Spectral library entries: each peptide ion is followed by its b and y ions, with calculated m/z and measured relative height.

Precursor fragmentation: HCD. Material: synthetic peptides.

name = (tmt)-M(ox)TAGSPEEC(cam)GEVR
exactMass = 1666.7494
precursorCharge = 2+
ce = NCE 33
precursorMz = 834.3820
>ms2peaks
175.119/0.520 (y1)
274.187/1.000 (y2)
377.206/0.440 (b1)
460.251/0.100 (y4)
478.253/0.150 (b2)
549.290/0.170 (b3)
606.312/0.090 (b4)
620.282/0.440 (y5)
693.344/0.340 (b5)
749.325/0.320 (y6)
919.439/0.140 (b7)
975.420/0.400 (y8)
1048.482/0.160 (b8)
1062.452/0.110 (y9)
1119.474/0.290 (y10)
1190.511/0.440 (y11)
1208.512/0.030 (b9)
1291.558/0.310 (y12)
1394.577/0.130 (b11)
1493.645/0.030 (b12)

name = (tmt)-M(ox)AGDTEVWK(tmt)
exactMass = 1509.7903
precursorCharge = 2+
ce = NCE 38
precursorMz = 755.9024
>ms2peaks
376.276/1.000 (y1)
377.206/0.280 (b1)
448.243/0.080 (b2)
505.264/0.020 (b3)
562.355/0.900 (y2)
620.291/0.120 (b4)
661.423/0.390 (y3)
721.339/0.030 (b5)
790.466/0.190 (y4)
850.381/0.090 (b6)
891.514/0.450 (y5)
949.450/0.070 (b7)
1006.541/0.060 (y6)
1063.562/0.170 (y7)
1134.599/0.230 (y8)

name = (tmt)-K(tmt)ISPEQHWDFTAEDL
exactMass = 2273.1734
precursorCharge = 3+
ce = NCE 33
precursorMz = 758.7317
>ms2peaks
132.102/0.161 (y1)
247.129/0.194 (y2)
294.218/0.065 (b1++)
350.760/0.065 (b2++)
394.276/0.161 (b3++)
507.323/0.258 (b5++)
571.353/0.903 (b6++)
587.428/0.097 (b1)
639.882/1.000 (b7++)
700.512/0.032 (b2)
732.922/0.161 (b8++)
787.544/0.065 (b3)
790.435/0.516 (b9++)
863.969/0.129 (b10++)
914.493/0.065 (b11++)
950.012/0.065 (b12++)
1013.640/0.065 (b5)
1072.047/0.065 (b14++)
1141.698/0.129 (b6)

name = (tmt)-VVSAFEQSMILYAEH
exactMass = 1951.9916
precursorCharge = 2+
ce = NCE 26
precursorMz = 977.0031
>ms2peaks
156.077/1.000 (y1)
285.119/0.370 (y2)
329.239/0.190 (b1)
356.156/0.510 (y3)
428.307/0.170 (b2)
515.339/0.070 (b3)
519.220/0.500 (y4)
586.376/0.110 (b4)
632.304/0.300 (y5)
733.445/0.120 (b5)
745.388/0.080 (y6)
862.487/0.140 (b6)
876.428/0.030 (y7)
963.460/0.060 (y8)
990.546/0.150 (b7)
1077.578/0.120 (b8)
1091.519/0.040 (y9)
1208.618/0.220 (b9)
1220.562/0.020 (y10)
1321.702/0.360 (b10)
1367.630/0.040 (y11)
1434.786/0.320 (b11)
1438.667/0.020 (y12)
1525.699/0.040 (y13)
1597.850/0.160 (b12)
1624.768/0.050 (y14)
1668.887/0.090 (b13)
1797.929/0.150 (b14)

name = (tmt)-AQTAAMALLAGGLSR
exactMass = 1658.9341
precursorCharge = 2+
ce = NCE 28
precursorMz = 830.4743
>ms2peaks
175.119/0.325 (y1)
301.207/1.000 (b1)
429.266/0.837 (b2)
489.278/0.200 (y5)
530.314/0.400 (b3)
560.315/0.387 (y6)
601.351/0.513 (b4)
672.388/0.538 (b5)
673.399/0.350 (y7)
786.483/0.288 (y8)
803.428/0.475 (b6)
857.520/0.538 (y9)
874.465/0.462 (b7)
987.549/0.625 (b8)
988.561/0.500 (y10)
1059.598/0.600 (y11)
1100.634/0.288 (b9)
1130.635/0.387 (y12)
1171.671/0.188 (b10)
1231.683/0.675 (y13)
1359.741/0.612 (y14)

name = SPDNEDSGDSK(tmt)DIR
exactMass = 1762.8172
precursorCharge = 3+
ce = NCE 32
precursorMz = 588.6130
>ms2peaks
175.119/0.130 (y1)
185.092/0.180 (b2)
288.203/1.000 (y2)
300.119/0.150 (b3)
403.230/0.030 (y3)
414.162/0.040 (b4)
424.264/0.230 (y5++)
510.288/0.090 (y7++)
543.205/0.060 (b5)
553.804/0.430 (y8++)
611.317/0.320 (y9++)
658.231/0.030 (b6)
675.839/0.150 (y10++)
732.860/0.340 (y11++)
738.818/0.080 (b12++)
790.373/0.490 (y12++)
838.900/0.040 (y13++)